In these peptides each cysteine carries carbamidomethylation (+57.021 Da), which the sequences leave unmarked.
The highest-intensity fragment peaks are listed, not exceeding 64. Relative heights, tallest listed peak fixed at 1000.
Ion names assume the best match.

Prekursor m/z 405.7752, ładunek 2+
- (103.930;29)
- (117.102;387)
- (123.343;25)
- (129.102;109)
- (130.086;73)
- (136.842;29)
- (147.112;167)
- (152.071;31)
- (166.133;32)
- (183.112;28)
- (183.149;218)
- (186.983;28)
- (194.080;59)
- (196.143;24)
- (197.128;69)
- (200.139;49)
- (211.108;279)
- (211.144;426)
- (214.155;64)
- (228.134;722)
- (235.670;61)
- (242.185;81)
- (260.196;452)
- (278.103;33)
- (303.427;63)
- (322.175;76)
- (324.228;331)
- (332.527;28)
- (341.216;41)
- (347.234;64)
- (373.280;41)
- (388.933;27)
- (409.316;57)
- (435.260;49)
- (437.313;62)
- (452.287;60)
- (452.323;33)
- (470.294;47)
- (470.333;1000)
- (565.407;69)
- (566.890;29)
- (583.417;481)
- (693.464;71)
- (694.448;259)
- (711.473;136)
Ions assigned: 147.112 [y1 +K]; 260.196 [y2 +L]; 373.280 [y3 +I]; 470.333 [y4 +P]; 235.670 [y4^2]; 583.417 [y5 +I]; 711.473 [y6 +Q]; 228.134 [b2 +VQ]; 341.216 [b3 +I]; 129.102 [y1-18]; 130.086 [y1-17]; 242.185 [y2-18]; 452.323 [y4-18]; 694.448 [y6-17]; 211.108 [b2-17]; 200.139 [a2]; 183.149 [internal-IP-28]; 211.144 [internal-IP]; 324.228 [internal-IPI]; 437.313 [internal-IPIL]; 452.287 [internal-QIPI]
Best match: VQIPILK
Confidence: high, 99%
Modified residues: none
Theoretical neutral mass: 809.5375 Da
Error: -2.0 ppm
Intensity explained: 78%
Backbone bonds with an ion: 6 of 6
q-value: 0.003
Observed mass: 809.536 Da
Residues whose order the peaks leave open: none

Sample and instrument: enzyme=trypsin. MS used: Q Exactive HF-X.